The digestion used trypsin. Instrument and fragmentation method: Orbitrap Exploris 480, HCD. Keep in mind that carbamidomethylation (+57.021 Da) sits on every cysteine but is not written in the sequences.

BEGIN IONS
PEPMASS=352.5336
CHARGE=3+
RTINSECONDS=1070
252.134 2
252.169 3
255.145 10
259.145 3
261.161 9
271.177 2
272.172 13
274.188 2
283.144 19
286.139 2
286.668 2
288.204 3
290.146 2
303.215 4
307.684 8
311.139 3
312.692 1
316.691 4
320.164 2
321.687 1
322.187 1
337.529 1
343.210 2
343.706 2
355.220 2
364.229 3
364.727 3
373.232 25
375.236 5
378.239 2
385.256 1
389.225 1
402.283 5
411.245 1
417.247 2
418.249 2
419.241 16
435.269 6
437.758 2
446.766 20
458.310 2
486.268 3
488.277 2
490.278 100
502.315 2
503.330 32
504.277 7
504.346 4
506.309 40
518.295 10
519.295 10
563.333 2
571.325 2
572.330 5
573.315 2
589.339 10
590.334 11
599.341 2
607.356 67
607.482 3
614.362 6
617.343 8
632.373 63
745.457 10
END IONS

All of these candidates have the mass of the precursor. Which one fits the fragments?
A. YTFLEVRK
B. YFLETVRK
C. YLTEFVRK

Chosen: B (YFLETVRK). b and y ions with a match: 3 for A, 10 for B and 3 for C.

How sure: confident
Fragment assignments: 252.169 = y4(2+), 283.144 = a2, 303.215 = y2, 307.684 = y5-18(2+), 311.139 = b2, 316.691 = y5(2+), 364.229 = y6-18(2+), 373.232 = y6(2+), 385.256 = y3-17, 402.283 = y3, 437.758 = y7-18(2+), 446.766 = y7(2+), 486.268 = int(ETVR), 503.330 = y4, 614.362 = y5-18, 632.373 = y5, 745.457 = y6